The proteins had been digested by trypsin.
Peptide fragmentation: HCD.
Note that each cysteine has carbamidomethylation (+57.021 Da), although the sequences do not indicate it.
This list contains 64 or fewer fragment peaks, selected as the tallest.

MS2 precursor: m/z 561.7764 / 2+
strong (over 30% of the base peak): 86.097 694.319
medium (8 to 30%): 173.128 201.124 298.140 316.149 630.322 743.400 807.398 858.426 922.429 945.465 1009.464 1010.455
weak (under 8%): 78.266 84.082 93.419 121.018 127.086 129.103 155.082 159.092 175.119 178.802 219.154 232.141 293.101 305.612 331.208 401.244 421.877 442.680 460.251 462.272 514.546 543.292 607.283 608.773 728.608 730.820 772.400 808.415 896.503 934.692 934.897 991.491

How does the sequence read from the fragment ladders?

The precursor is at m/z 561.7764, its charge is 2+, and its neutral mass is 1121.538 Da.

y ions in order from the C-terminus, measured from water plus a proton (19.018):
y1 175.119: +156.101 = R
y2 232.141: +57.022 = G
y3 331.208: +99.067 = V
y4 460.251: +129.043 = E
y5 607.283: +147.032 = M(+15.99)
y6 694.319: +87.036 = S
y7 807.398: +113.079 = L/I
y8 922.429: +115.031 = D
y9 1009.464: +87.035 = S
From: last y ion; to: whole peptide (MH+); difference: 113.08 = L/I

Start at 1.007 (a proton) and follow the b series from the N-terminus:
b2 201.124: +200.117 = maybe L/I + S, or T + V; order not shown
b3 316.149: +115.025 = D

So the match is ISDISM(+15.99)EVGR, and its mass works out to 1121.539 Da. These steps cannot tell L from I.

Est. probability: 0.99
Explained peaks:
86.097,imm(L/I)
173.128,a2
175.119,y1
201.124,b2
232.141,y2
298.140,b3-H2O
316.149,b3
331.208,y3
460.251,y4
543.292,y5-CH4SO
607.283,y5
630.322,y6-CH4SO
694.319,y6
743.400,y7-CH4SO
807.398,y7
858.426,y8-CH4SO
922.429,y8
945.465,y9-CH4SO
1009.464,y9